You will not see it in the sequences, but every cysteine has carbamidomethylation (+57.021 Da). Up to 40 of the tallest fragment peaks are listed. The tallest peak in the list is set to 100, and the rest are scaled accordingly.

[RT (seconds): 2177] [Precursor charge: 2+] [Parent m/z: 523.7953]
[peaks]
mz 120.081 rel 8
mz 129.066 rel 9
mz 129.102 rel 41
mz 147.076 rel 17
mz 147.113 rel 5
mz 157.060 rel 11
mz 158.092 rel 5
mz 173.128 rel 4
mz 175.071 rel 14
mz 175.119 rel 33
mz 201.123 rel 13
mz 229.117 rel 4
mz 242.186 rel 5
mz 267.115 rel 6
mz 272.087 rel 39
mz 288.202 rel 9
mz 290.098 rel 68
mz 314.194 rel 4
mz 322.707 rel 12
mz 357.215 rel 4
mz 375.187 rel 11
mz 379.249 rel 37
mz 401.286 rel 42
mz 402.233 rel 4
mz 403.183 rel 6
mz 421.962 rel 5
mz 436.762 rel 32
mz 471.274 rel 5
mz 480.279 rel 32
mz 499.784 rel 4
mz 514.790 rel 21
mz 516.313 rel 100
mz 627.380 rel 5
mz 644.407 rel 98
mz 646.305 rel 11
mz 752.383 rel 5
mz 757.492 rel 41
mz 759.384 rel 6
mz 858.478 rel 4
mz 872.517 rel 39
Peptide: SSDLKDLLR - high
Calculated monoisotopic mass: 1045.5768 Da
Precursor mass error: -0.7 ppm
Share of listed intensity explained: 88%
Order not fixed by the main ion series: none
Marked peaks: y1 175.119 | y2 288.202 | y3 401.286 | y4 516.313 | y5 644.407 | y5++ 322.707 | y6 757.492 | y6++ 379.249 | y7 872.517 | y7++ 436.762 | y8++ 480.279 | b2 175.071 | b3 290.098 | b4 403.183 | b6 646.305 | b7 759.384 | y1-NH3 158.092 | y5-NH3 627.380 | y5-NH3++ 314.194 | y8-H2O++ 471.274 | b2-H2O 157.060 | b3-H2O 272.087 | a2 147.076 | a4 375.187 | precursor-H2O++ 514.790 | internal DL-CO 201.123 | internal DL 229.117 | internal LK 242.186 | internal DLK 357.215

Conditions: This one is from Homo sapiens. The spectra were recorded with HCD fragmentation.